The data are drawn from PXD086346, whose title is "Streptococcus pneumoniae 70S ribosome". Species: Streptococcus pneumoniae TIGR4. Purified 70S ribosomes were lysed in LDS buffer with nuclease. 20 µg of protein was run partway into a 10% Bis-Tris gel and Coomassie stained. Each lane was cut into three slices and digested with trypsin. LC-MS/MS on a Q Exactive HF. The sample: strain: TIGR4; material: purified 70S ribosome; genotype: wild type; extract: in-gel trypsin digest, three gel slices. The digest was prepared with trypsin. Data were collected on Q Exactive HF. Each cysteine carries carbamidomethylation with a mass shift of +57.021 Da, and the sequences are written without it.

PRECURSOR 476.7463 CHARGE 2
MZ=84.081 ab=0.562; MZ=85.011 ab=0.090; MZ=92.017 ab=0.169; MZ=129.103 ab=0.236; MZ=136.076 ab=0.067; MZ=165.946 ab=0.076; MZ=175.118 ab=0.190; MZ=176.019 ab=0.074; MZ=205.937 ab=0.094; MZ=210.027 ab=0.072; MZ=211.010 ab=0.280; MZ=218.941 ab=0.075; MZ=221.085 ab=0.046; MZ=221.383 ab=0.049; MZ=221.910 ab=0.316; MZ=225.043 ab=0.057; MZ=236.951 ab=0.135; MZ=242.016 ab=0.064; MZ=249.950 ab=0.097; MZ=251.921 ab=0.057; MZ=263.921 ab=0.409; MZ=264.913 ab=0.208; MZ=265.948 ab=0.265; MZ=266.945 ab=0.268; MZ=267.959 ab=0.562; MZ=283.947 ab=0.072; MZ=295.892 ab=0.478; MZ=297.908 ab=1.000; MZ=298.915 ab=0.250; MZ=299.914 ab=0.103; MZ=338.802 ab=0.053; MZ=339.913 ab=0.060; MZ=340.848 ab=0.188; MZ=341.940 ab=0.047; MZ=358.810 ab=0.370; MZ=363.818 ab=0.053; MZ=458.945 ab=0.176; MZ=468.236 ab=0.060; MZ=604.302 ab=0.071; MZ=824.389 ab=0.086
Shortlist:
1. KGYSLNDR - 90%
PTMs: none | Monoisotopic mass: 951.4774 Da | Precursor error: +0.7 ppm | Bond coverage: 3 of 7 | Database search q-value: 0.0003 | Organism: Streptococcus pneumoniae | Observed mass: 951.478 Da | Order not shown by the fragments: G2-Y3, S4-D7
What each peak is: 84.081 [K-NH3 immonium], 136.076 [Y immonium], 175.118 [y1+], 468.236 [p-NH3++], 604.302 [y5+], 824.389 [y7+]